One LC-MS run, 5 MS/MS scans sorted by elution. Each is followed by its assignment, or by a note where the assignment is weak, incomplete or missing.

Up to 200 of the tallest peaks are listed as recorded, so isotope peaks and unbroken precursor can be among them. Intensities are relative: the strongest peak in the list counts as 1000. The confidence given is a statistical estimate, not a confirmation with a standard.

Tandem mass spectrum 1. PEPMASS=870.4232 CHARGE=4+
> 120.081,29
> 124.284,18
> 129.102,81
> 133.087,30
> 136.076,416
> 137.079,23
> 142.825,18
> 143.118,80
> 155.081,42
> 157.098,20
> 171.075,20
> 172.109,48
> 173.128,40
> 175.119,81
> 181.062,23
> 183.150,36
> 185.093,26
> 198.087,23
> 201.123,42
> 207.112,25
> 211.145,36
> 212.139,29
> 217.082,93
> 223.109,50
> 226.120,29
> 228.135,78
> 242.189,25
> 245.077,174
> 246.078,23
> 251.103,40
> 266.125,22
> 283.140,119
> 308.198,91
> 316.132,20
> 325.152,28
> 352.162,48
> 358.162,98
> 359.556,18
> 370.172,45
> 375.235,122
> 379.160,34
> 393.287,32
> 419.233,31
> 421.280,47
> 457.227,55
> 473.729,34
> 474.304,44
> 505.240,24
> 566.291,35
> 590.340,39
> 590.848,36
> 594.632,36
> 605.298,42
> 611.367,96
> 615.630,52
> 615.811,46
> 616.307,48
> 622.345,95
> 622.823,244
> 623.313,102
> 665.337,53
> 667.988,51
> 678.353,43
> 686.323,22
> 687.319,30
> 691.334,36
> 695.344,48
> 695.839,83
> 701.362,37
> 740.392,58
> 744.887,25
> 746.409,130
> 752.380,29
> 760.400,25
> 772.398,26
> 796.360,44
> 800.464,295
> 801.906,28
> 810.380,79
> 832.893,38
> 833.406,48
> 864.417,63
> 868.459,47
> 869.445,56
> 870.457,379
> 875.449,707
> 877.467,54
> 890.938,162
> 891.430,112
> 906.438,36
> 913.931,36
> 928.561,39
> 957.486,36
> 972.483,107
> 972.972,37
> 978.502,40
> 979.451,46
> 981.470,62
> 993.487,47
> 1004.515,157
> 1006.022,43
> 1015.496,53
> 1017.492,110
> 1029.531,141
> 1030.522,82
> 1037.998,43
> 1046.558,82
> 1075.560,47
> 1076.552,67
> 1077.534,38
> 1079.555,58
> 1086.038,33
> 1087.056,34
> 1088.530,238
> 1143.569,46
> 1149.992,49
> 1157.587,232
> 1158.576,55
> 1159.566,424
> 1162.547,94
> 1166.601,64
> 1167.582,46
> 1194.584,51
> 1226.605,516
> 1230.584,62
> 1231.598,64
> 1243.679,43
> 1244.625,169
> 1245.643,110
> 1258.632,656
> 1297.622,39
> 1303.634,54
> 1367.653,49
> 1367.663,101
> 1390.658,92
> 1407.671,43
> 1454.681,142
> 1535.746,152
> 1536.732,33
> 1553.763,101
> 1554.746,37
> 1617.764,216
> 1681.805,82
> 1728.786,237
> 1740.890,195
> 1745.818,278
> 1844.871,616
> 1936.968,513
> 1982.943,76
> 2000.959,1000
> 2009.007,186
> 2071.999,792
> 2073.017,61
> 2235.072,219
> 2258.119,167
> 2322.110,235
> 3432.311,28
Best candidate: DELVK[Methyl]FEPGQSYAGVVQYSHSQM[Oxidation]QEHVSLR
How sure: 85%
Not ruled out: none found
Calculated monoisotopic mass: 3477.6623 Da | Bond coverage: 25 of 29
Matched peaks: y1 at 175.12; y3 at 375.24; y4 at 474.30; y5 at 611.37; y6 at 740.39; y7 at 868.46; y8 at 1015.50; y9 at 1143.57; y10 at 1230.58; y10 2+ at 615.81; y11 at 1367.65; y12 at 1454.68; y13 at 1617.76; y14 at 1745.82; y15 at 1844.87; y15 3+ at 615.63; y16 2+ at 972.48; y17 at 2000.96; y18 at 2072.00; y18 3+ at 691.33; y19 at 2235.07; y20 at 2322.11; b2 at 245.08; b3 at 358.16; b4 at 457.23; b6 at 746.41; b7 at 875.45; b9 at 1029.53; b10 at 1157.59; b11 at 1244.63; b11 2+ at 622.82; b12 at 1407.67; b14 at 1535.75; y9-CH4SO at 1079.56; y14-CH4SO at 1681.81; y14-NH3 at 1728.79; y14-H2O 2+ at 864.42; y15-H2O 2+ at 913.93; y17-CH4SO at 1936.97; y17-H2O at 1982.94; b11-H2O at 1226.61; b12-NH3 at 1390.66; b12-H2O 2+ at 695.34; b12-NH3 2+ at 695.84; b21-H2O 2+ at 1159.57; b23-NH3 2+ at 1297.62; a2 at 217.08; int. GV-CO at 129.10; int. PG at 155.08; int. GV at 157.10; int. SL-CO at 173.13; int. SL at 201.12; int. SY-CO at 223.11; int. VQ at 228.14; int. VK[Methyl] at 242.19; int. SY at 251.10; int. PGQ at 283.14; int. PGQS at 370.17; int. QSY at 379.16; immonium F at 120.08; immonium Y at 136.08; immonium Y iso1 at 137.08; b2 iso1 at 246.08; y10 2+ iso1 at 616.31; y10 iso1 at 1231.60; y18 iso1 at 2073.02

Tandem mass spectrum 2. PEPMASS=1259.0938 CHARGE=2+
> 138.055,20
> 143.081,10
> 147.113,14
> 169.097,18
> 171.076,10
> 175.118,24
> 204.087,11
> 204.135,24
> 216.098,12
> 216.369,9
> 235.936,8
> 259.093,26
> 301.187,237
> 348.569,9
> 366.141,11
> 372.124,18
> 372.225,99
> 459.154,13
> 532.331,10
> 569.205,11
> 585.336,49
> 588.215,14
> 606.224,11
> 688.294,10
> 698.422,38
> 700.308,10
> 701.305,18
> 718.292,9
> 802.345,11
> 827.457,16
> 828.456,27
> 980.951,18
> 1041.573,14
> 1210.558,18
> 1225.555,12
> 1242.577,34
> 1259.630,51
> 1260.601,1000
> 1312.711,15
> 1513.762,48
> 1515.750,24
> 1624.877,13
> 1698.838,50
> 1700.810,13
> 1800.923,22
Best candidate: EEMSQLTGQNSGDVN[Deamidated]VEINVAPGK
How sure: 70%
Not ruled out: EEMSQLTGQN[Deamidated]SGDVNVEINVAPGK (prob. 10%)
The fragments leave the site open.
Matched peaks (top candidate): y1 at 147.11; y2 at 204.14; y3 at 301.19; y4 at 372.23; y6 at 585.34; y7 at 698.42; y8 at 827.46; y10 at 1041.57; y15 at 1513.76; y17 at 1698.84; b2 at 259.09; b3-H2O at 372.12; b4-H2O at 459.15; b6-H2O at 700.31; b7-NH3 at 802.35; int. AP at 169.10; int. SQ at 216.10

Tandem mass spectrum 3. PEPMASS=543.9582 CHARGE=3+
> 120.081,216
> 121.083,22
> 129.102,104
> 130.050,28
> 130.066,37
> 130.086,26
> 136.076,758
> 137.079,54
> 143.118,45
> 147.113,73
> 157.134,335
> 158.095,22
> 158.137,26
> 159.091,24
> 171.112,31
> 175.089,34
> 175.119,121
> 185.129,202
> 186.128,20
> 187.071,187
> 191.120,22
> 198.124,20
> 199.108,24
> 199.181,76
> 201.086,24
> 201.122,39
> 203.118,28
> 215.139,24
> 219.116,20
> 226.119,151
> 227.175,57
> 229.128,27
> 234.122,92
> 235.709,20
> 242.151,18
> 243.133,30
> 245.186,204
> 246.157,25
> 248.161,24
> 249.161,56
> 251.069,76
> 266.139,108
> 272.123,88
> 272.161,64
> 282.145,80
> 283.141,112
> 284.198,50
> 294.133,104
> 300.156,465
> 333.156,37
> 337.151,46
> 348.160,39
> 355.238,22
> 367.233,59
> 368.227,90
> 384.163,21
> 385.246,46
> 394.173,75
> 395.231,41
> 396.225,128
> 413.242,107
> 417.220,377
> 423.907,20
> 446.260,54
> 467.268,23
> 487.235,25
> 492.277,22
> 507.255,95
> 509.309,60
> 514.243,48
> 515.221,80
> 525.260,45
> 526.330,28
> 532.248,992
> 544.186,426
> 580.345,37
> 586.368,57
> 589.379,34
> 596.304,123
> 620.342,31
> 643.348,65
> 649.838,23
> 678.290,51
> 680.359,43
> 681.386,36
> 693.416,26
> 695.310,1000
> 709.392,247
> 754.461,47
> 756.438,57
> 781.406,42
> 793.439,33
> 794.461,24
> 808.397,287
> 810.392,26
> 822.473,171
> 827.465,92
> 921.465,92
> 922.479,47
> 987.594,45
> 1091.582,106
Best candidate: ALEPQGLLLYN[Deamidated]GNAR
How sure: 99%
Not ruled out: none found
Calculated monoisotopic mass: 1628.8522 Da | Bond coverage: 10 of 14
Matched peaks: y1 at 175.12; y2 at 246.16; y4 at 417.22; y5 at 532.25; y6 at 695.31; y6 2+ at 348.16; y7 at 808.40; y10 at 1091.58; b2 at 185.13; b6 at 596.30; b7 at 709.39; b8 at 822.47; y1-NH3 at 158.10; y2-NH3 at 229.13; y5-NH3 at 515.22; y6-NH3 at 678.29; a2 at 157.13; int. GL-CO at 143.12; int. GL at 171.11; int. PQ-CO at 198.12; int. LL-CO at 199.18; int. LE-CO at 215.14; int. PQ at 226.12; int. LL at 227.18; int. LE at 243.13; int. PQG at 283.14; int. GLL at 284.20; int. PQGL at 396.23; int. PQGLL at 509.31; immonium Y at 136.08; immonium Y iso1 at 137.08; a2 iso1 at 158.14

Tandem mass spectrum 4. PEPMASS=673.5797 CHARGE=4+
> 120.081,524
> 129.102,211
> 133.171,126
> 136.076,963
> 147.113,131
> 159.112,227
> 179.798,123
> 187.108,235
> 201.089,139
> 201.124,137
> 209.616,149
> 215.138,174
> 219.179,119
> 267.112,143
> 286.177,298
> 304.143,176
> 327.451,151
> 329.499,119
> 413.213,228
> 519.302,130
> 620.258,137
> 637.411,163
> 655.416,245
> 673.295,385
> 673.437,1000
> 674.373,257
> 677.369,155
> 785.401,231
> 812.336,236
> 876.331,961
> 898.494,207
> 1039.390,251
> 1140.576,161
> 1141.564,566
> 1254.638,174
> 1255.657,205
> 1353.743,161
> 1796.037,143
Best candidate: RM[Oxidation]PC[Carbamidomethyl]AEDYLSVVLN[Deamidated]QLC[Carbamidomethyl]VLHEK
How sure: 60%
Not ruled out: RM[Oxidation]PC[Carbamidomethyl]AEDYLSVVLNQ[Deamidated]LC[Carbamidomethyl]VLHEK (prob. 35%)
The fragments leave the site open.
Matched peaks (top candidate): y1 at 147.11; y3 at 413.21; y6 at 785.40; y7 at 898.49; y9 at 1141.56; y10 at 1254.64; y11 at 1353.74; y11 2+ at 677.37; b2 at 304.14; b7 at 876.33; b8 at 1039.39; b10 2+ at 620.26; y1-H2O at 129.10; b7-CH4SO at 812.34; int. SV-CO at 159.11; int. SV at 187.11; int. LS at 201.12; int. SVV at 286.18; immonium Y at 136.08

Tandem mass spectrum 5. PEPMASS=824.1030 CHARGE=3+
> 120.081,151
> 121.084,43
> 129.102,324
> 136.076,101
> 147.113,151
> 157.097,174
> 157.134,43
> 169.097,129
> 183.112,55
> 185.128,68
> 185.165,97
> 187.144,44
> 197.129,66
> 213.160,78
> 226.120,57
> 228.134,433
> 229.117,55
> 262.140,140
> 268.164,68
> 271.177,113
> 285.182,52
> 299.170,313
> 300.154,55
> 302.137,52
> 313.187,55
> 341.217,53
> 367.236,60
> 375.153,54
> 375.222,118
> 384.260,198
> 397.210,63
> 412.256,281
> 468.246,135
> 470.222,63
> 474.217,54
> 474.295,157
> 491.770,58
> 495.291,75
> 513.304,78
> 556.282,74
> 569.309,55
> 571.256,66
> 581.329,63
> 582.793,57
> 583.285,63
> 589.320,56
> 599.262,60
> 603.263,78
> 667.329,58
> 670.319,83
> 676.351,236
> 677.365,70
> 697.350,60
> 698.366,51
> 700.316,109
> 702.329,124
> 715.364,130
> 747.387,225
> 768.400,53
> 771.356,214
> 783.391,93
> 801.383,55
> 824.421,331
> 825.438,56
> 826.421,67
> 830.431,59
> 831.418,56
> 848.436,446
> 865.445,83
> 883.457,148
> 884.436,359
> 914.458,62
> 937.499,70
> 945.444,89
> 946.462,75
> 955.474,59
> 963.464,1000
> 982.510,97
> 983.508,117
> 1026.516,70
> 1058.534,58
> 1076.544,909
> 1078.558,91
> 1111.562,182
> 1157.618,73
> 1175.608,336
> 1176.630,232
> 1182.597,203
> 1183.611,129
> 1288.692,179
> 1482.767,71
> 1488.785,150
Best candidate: GVAALTSDPAVQ[Deamidated]AIVLDTASDVLDK
How sure: 98%
Not ruled out: none found
Calculated monoisotopic mass: 2469.2850 Da | Bond coverage: 21 of 24
Matched peaks: y1 at 147.11; y2 at 262.14; y3 at 375.22; y4 at 474.30; y5 at 589.32; y6 at 676.35; y7 at 747.39; y8 at 848.44; y9 at 963.46; y10 at 1076.54; y11 at 1175.61; y12 at 1288.69; y14 at 1488.79; y23 2+ at 1157.62; b2 at 157.10; b3 at 228.13; b4 at 299.17; b5 at 412.26; b6 at 513.30; b8 at 715.36; b10 at 883.46; b11 at 982.51; b12 at 1111.56; b13 at 1182.60; y8-H2O at 830.43; y8-NH3 at 831.42; y9-H2O at 945.44; y10-H2O at 1058.53; b6-H2O at 495.29; b8-H2O at 697.35; b10-H2O at 865.45; a2 at 129.10; a4 at 271.18; a5 at 384.26; int. AL-CO at 157.13; int. PA at 169.10; int. AL at 185.13; int. IV-CO at 185.17; int. IV at 213.16; int. VQ[Deamidated] at 229.12; int. PAV at 268.16; int. AVQ[Deamidated] at 300.15; int. SDV at 302.14; int. DTAS at 375.15; int. PAVQ[Deamidated] at 397.21; int. PAVQ[Deamidated]A at 468.25; int. PAVQ[Deamidated]AI at 581.33; b11 iso1 at 983.51

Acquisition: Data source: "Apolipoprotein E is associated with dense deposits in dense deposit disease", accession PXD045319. Origin (species): Homo sapiens. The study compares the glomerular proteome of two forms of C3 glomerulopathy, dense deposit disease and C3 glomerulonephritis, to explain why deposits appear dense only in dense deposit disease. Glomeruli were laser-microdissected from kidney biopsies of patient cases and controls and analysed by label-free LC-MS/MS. The sample: material: laser-microdissected glomeruli (FFPE kidney biopsy). Proteolysis: trypsin.